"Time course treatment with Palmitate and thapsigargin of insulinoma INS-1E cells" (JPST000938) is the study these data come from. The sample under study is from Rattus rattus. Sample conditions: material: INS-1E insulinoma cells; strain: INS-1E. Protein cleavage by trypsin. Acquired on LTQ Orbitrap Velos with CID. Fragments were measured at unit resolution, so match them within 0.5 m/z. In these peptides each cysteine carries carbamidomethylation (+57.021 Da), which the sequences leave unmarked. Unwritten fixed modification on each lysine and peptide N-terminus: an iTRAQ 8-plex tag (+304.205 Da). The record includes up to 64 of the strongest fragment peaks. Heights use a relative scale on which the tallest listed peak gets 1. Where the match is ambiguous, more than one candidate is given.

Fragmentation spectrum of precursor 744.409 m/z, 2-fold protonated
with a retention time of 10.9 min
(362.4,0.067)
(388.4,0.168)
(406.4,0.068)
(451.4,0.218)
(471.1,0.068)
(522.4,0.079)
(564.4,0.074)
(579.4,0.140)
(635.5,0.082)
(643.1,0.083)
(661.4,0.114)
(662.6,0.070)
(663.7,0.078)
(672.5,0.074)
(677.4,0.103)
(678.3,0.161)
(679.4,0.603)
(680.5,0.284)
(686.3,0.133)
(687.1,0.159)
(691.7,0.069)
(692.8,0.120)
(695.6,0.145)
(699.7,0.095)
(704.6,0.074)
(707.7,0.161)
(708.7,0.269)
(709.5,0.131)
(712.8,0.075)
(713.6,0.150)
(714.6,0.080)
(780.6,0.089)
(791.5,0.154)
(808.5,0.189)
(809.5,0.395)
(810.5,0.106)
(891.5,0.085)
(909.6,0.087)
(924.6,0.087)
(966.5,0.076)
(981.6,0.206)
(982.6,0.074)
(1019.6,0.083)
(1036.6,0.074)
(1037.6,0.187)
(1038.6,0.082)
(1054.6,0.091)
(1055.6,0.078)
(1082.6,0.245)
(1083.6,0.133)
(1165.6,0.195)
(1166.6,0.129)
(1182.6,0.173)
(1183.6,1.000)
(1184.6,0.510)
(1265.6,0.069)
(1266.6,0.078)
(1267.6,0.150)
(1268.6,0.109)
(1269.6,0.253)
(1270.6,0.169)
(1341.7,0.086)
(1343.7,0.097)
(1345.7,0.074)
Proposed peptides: {"TTGDETGAK": "99%"}
Mods: only the fixed ones
Elemental formula: C48[13C]14H106N16[15N]2O23
Backbone bonds with an ion: 8 of 8
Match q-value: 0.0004
Measured neutral mass: 1486.803 Da
Order taken from the database: none
What each peak is:
- b1, 406.4
- y1, 451.4
- y2, 522.4
- b3, 564.4
- y3, 579.4
- b4-H2O, 661.4
- b4, 679.4
- y4, 680.5
- y5-H2O, 791.5
- b5, 808.5
- y5, 809.5
- y5 iso1, 810.5
- b6-H2O, 891.5
- b6, 909.6
- y6, 924.6
- b7, 966.5
- y7, 981.6
- y7 iso1, 982.6
- b8-H2O, 1019.6
- b8, 1037.6
- b8 iso1, 1038.6
- y8, 1082.6
- y8 iso1, 1083.6